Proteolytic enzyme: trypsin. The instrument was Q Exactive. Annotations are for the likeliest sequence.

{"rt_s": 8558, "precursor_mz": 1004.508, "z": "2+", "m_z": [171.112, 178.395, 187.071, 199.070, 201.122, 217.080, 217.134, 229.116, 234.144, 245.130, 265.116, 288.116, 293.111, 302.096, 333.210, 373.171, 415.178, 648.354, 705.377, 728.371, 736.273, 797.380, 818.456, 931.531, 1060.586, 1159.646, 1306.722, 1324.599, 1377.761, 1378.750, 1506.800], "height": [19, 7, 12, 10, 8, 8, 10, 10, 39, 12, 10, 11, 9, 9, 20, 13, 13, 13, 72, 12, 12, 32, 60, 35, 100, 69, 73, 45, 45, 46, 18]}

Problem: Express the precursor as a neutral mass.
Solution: 2007.001 Da, where the mass equals 2 times (m/z − 1.00728).

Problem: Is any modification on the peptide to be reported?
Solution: No.

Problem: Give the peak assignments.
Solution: 234.14 y2 | 333.21 y3 | 648.35 y6 | 705.38 y7 | 818.46 y8 | 931.53 y9 | 1060.59 y10 | 1159.65 y11 | 1306.72 y12 | 1377.76 y13 | 1506.80 y14 | 171.11 b2 | 415.18 b4 | 187.07 internal GE | 199.07 internal SE-H2O | 201.12 internal VE-CO | 217.08 internal SE | 229.12 internal VE | 288.12 internal SEA | 302.10 internal GED | 373.17 internal GSEV

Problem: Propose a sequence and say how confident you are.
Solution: IGEDSEAFVELLGSEVVSK, probability 99%

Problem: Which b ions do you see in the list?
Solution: b2 and b4.

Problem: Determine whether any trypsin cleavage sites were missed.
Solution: No missed sites.